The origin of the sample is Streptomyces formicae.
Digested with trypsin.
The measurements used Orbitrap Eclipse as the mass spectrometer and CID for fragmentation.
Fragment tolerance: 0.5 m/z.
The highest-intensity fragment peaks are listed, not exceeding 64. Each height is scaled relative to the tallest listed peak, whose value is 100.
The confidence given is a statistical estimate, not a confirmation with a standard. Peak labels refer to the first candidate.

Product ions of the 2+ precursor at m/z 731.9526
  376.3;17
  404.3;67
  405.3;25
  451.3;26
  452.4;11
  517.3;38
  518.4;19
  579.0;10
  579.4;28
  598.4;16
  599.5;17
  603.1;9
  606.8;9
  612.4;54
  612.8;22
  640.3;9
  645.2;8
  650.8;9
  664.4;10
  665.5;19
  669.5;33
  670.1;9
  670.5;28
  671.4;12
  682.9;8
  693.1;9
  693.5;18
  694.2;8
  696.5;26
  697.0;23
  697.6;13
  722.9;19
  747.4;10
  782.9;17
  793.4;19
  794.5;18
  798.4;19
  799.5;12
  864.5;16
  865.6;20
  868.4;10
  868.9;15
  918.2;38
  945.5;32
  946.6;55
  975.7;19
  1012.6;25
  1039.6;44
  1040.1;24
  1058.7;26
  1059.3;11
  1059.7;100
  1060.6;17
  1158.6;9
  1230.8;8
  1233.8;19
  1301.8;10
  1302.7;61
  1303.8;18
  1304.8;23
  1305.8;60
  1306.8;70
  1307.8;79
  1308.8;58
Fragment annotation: [(451.3, "y1 +K[TMTpro]"), (598.4, "y2 +F"), (669.5, "y3 +A"), (798.4, "y4 +E"), (945.5, "y5 +F"), (1058.7, "y6 +I"), (404.3, "b1 +[TMTpro]-V"), (517.3, "b2 +I"), (664.4, "b3 +F"), (793.4, "b4 +E"), (864.5, "b5 +A"), (376.3, "a1"), (405.3, "b1 M+1"), (452.4, "y1 M+1"), (799.5, "y4 M+1")]
Assignment: [TMTpro]-VIFEAFK[TMTpro] selected as M+1 (prob. 90%)
Modified residues: a TMTpro tag on the N-terminus and a TMTpro tag on K7; Formula: C59[13C]14H114N10[15N]4O16; Calculated monoisotopic mass: 1460.8888 Da; Share of listed intensity explained: 23%; Cleavages seen: 6 of 6; Measured neutral mass: 1461.891 Da (M+1 peak)